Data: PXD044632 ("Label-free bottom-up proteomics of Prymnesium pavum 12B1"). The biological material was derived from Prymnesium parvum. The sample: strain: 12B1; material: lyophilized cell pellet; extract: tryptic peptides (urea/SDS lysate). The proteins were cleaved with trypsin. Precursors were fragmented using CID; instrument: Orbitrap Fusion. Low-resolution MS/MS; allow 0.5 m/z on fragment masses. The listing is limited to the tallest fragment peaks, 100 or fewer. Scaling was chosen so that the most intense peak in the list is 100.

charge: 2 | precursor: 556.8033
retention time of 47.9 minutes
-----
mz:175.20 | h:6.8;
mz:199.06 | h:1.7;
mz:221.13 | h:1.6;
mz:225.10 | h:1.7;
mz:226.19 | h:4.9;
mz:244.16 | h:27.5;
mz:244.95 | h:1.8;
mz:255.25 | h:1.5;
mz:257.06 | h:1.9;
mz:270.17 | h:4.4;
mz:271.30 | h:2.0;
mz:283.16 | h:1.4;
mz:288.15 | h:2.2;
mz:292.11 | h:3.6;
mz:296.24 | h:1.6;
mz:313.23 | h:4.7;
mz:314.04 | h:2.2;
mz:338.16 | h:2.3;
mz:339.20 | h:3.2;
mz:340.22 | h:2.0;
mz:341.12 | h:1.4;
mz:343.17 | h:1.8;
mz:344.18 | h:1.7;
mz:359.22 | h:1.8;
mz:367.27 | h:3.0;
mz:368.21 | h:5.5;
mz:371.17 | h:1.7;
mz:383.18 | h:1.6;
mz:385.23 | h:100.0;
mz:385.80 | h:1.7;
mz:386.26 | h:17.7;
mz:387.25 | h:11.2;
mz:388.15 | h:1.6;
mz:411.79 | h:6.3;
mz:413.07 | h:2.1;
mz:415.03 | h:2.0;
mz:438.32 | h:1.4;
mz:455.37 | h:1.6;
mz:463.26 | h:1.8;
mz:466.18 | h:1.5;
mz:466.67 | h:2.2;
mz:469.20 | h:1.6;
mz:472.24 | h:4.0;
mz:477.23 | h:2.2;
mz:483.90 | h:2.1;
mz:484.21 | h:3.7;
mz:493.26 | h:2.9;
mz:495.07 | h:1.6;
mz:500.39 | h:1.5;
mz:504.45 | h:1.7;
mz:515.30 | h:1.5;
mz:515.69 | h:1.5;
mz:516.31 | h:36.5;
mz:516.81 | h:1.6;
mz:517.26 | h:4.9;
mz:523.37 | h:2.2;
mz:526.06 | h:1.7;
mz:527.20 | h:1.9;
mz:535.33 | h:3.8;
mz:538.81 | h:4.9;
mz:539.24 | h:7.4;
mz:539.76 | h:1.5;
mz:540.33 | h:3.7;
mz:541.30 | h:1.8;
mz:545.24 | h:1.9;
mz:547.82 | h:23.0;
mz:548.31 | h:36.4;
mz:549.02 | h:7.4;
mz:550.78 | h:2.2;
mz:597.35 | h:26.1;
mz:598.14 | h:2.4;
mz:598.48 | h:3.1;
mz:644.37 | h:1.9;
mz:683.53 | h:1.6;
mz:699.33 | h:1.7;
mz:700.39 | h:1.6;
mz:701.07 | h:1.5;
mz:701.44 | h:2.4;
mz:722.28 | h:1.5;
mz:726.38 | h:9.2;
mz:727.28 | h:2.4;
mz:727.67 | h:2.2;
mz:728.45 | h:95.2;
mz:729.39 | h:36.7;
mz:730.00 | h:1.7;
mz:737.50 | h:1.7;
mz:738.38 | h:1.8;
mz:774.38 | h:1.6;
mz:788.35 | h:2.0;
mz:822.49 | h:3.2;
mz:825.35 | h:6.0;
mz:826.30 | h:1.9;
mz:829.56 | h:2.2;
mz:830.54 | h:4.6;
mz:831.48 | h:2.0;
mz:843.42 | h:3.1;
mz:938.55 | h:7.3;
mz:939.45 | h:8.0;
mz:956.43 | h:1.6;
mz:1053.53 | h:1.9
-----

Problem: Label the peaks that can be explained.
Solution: y1 +R 175.20, y2 +I 288.15, y3 +V 387.25, y4 +E 516.31, y6 +PD 728.45, y7 +D 843.42, b3 +RLD 385.23, b5 +PD 597.35, b6 +E 726.38, y8-NH3 939.45, b3-H2O 367.27, b3-NH3 368.21, prec-H2O++ 547.82, y3 M+1 388.15, b6 M+1 727.28, y6 M+1 729.39

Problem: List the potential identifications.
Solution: RLDPDEVIR
Reliability: almost certain